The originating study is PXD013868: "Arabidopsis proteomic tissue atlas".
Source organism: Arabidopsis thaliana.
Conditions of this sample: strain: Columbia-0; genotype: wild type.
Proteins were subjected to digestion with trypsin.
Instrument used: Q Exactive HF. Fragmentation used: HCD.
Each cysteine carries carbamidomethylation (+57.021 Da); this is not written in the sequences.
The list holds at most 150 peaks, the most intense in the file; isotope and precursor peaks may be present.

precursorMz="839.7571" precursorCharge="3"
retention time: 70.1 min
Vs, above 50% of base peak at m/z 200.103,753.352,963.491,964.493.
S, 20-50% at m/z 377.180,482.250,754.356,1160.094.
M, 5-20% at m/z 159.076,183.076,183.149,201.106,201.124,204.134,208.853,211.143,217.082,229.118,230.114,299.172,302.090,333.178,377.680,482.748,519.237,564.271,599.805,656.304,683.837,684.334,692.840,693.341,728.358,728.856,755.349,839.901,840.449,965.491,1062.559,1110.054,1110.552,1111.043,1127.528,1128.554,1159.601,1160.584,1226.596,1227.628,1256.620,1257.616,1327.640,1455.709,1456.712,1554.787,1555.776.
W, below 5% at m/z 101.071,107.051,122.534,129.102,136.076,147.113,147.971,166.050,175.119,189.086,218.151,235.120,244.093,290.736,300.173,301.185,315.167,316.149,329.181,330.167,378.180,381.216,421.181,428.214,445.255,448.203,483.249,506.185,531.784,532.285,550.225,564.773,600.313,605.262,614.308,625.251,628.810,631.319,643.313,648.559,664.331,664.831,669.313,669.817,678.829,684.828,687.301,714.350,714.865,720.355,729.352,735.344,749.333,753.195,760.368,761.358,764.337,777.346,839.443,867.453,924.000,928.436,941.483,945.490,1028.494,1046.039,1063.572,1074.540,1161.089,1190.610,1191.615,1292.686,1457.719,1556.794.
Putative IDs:
1. AQVEEDLREGVTGAVPIPHADEGK [high, 99%]
Calculated monoisotopic mass: 2516.2507 Da; Share of listed intensity explained: 78%; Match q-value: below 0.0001; Observed mass: 2516.249 Da
Fragment assignments:
m/z 101.071: imm(Q)
m/z 129.102: y1-H2O
m/z 147.113: y1
m/z 159.076: int. TG
m/z 183.076: b2-NH3
m/z 183.149: int. PI-CO
m/z 200.103: b2
m/z 201.106: b2 13C
m/z 201.124: int. VT
m/z 204.134: y2
m/z 211.143: int. PI
m/z 229.118: int. VE
m/z 230.114: int. TGA
m/z 235.120: int. PH
m/z 299.172: b3
m/z 300.173: b3 13C
m/z 315.167: y3-H2O
m/z 316.149: y3-NH3
m/z 329.181: int. VTGA
m/z 333.178: y3
m/z 377.180: y7++
m/z 377.680: y7++ 13C
m/z 378.180: y7++ 13C2
m/z 421.181: int. PHAD
m/z 428.214: b4
m/z 445.255: int. PIPH
m/z 448.203: y4
m/z 482.250: y9++
m/z 482.748: y9++ 13C
m/z 483.249: y9++ 13C2
m/z 519.237: y5
m/z 531.784: y10++
m/z 532.285: y10++ 13C
m/z 550.225: int. PHADE
m/z 564.271: b10++
m/z 564.773: b10++ 13C
m/z 631.319: int. PIPHAD
m/z 656.304: y6
m/z 664.331: b12++
m/z 664.831: b12++ 13C
m/z 683.837: b13-H2O++
m/z 684.334: b13-NH3++
m/z 692.840: b13++
m/z 693.341: b13++ 13C
m/z 728.358: b14++
m/z 728.856: b14++ 13C
m/z 729.352: b14++ 13C2
m/z 735.344: y7-H2O
m/z 753.352: y7
m/z 754.356: y7 13C
m/z 941.483: b8
m/z 945.490: y9-H2O
m/z 963.491: y9
m/z 964.493: y9 13C
m/z 965.491: y9 13C2
m/z 1062.559: y10
m/z 1063.572: y10 13C
m/z 1110.054: y21++
m/z 1110.552: y21++ 13C
m/z 1127.528: b10
m/z 1159.601: y22++
m/z 1160.094: y22++ 13C
m/z 1190.610: y12
m/z 1191.615: y12 13C
m/z 1226.596: b11
m/z 1327.640: b12
m/z 1455.709: b14
m/z 1456.712: b14 13C
m/z 1457.719: b14 13C2
m/z 1554.787: b15